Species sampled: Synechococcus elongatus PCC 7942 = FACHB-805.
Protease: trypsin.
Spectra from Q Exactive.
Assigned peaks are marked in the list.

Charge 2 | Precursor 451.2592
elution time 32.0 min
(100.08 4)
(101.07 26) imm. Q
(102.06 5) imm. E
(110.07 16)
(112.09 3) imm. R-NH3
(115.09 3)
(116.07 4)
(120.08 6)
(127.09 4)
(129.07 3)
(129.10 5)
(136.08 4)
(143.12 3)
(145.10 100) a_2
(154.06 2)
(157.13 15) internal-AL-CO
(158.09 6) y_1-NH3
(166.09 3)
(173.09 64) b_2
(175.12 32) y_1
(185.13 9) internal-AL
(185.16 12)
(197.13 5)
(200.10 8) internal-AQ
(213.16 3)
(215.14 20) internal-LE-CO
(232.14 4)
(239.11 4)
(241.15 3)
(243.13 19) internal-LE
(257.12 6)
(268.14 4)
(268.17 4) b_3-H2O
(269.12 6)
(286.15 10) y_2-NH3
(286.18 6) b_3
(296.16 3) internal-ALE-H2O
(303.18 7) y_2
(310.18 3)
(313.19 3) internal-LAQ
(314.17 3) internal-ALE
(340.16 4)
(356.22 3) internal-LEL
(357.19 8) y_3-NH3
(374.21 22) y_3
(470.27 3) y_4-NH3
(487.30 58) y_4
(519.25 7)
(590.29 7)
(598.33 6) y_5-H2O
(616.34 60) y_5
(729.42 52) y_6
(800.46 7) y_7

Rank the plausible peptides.
TALELAQR
Probability: 99%